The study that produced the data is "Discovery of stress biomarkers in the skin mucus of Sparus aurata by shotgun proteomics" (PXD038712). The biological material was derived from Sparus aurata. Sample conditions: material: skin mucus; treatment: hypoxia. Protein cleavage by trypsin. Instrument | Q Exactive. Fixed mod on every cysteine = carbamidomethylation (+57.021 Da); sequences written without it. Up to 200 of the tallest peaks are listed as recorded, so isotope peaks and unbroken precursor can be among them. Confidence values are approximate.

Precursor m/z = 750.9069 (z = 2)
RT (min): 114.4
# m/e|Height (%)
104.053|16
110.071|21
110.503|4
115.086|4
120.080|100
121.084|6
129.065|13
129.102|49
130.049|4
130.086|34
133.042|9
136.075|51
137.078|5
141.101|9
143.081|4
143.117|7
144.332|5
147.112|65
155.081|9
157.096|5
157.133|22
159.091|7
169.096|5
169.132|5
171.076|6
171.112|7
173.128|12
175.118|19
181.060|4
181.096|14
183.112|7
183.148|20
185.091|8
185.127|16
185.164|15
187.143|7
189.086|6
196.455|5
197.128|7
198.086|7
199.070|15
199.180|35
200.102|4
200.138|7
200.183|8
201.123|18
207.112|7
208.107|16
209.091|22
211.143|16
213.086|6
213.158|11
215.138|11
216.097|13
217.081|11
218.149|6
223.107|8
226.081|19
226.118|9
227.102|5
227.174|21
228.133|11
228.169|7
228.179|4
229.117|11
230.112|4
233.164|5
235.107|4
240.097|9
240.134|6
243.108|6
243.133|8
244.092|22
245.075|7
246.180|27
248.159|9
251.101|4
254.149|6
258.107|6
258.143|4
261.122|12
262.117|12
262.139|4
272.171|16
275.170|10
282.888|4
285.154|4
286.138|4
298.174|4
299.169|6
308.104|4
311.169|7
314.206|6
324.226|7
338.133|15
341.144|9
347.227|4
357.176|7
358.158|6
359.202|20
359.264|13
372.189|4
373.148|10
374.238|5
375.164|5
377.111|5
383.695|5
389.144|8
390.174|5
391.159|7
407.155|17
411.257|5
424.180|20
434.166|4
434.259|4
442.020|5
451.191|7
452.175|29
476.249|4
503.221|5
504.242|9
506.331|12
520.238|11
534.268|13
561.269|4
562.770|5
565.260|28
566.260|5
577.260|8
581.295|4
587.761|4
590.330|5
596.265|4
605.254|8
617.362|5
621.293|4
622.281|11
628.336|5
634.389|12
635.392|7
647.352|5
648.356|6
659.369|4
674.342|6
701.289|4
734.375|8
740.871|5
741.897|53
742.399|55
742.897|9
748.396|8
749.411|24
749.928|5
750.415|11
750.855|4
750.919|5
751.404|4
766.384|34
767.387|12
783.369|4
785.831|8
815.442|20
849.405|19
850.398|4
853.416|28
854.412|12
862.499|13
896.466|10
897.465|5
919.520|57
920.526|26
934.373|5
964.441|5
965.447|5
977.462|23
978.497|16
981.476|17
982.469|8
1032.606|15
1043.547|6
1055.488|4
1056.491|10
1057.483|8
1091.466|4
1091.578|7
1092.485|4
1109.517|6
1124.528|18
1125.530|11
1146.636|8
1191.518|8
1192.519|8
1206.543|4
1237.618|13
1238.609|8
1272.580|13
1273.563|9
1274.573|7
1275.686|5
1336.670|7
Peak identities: 147.112 (y1 +K) | 246.180 (y2 +V) | 359.264 (y3 +I) | 506.331 (y4 +F) | 634.389 (y5 +Q) | 862.499 (y7 +LD) | 919.520 (y8 +G) | 1032.606 (y9 +L) | 1146.636 (y10 +N) | 1275.686 (y11 +E) | 226.118 (b2 +QP) | 129.102 (y1-H2O) | 130.086 (y1-NH3) | 228.169 (y2-H2O) | 617.362 (y5-NH3) | 208.107 (b2-H2O) | 209.091 (b2-NH3) | 338.133 (b3-NH3) | 451.191 (b4-H2O) | 452.175 (b4-NH3) | 565.260 (b5-NH3) | 621.293 (b6-H2O) | 622.281 (b6-NH3) | 734.375 (b7-H2O) | 849.405 (b8-H2O) | 977.462 (b9-H2O) | 1124.528 (b10-H2O) | 1237.618 (b11-H2O) | 741.897 (precursor-H2O²⁺) | 143.117 (int. LG-CO) | 171.112 (int. LG) | 185.164 (int. IV-CO) | 200.138 (int. NL-CO) | 201.123 (int. LD-CO) | 213.158 (int. IV) | 216.097 (int. EN-CO) | 226.081 (int. EN-H2O) | 227.102 (int. PE) | 228.133 (int. NL) | 229.117 (int. LD) | 244.092 (int. EN) | 285.154 (int. NLG) | 286.138 (int. GLD) | 341.144 (int. PEN) | 357.176 (int. ENL) | 391.159 (int. DQF) | 504.242 (int. LDQF) | 120.080 (F immonium) | 121.084 (F immonium M+1) | 566.260 (b5-NH3 M+1) | 635.392 (y5 M+1) | 742.399 (precursor-H2O²⁺ M+1) | 742.897 (precursor-H2O²⁺ M+2) | 920.526 (y8 M+1) | 1125.530 (b10-H2O M+1)
Rank 1: QPENLGLDQFIVK
Conf.: 0.99
Modifications: none | Formula: C68H109N17O21 | Calculated mass: 1499.7984 Da | Precursor mass error: +0.6 ppm | Share of listed intensity explained: 44% | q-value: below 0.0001
Likely also present: LLSECFTLCVGAK [z=2] - 218.149 (y2) | 227.174 (b2) | 275.170 (y3) | 314.206 (b3) | 374.238 (y4) | 534.268 (y5) | 647.352 (y6) | 748.396 (y7)